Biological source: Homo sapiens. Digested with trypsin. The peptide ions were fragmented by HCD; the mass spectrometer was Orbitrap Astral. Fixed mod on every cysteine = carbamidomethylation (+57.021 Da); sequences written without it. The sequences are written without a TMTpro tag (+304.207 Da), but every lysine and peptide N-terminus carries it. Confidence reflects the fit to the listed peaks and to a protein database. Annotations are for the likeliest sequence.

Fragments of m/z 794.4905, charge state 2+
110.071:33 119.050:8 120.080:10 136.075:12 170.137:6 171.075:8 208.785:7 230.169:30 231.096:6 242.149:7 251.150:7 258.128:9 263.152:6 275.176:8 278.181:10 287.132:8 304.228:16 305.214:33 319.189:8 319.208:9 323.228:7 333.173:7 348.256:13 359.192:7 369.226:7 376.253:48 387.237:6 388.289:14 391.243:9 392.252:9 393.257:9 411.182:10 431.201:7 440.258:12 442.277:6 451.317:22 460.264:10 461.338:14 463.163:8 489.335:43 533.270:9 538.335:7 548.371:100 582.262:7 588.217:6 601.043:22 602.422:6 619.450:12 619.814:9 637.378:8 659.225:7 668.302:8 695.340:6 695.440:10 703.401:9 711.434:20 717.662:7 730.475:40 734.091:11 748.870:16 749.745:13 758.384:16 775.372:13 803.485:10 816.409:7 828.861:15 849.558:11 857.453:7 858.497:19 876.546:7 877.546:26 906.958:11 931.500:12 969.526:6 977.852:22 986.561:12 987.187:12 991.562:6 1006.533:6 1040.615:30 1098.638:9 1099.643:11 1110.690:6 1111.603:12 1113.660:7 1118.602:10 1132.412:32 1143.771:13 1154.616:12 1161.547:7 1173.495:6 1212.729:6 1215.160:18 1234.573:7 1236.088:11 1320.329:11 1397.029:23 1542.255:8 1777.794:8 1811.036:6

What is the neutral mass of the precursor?
1586.966 Da, obtained as 2 × (m/z − 1.00728).

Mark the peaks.
mz,ion
548.371,y2
376.253,b1
489.335,b2
730.475,b4
305.214,cleaved tag
1040.615,b6
877.546,b5
451.317,y1
711.434,y3
858.497,y4
461.338,a2
348.256,a1
986.561,y5
136.075,immonium Y
1099.643,y6
120.080,immonium F
602.422,b3
1212.729,y7
969.526,y5-NH3

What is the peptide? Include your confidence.
AILQFYPK
Certainty: firm
Alternatives: -

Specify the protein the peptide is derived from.
Angiotensin-converting enzyme (ACE, P12821), residues 797 to 804.

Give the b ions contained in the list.
b1, b2, b3, b4, b5 and b6.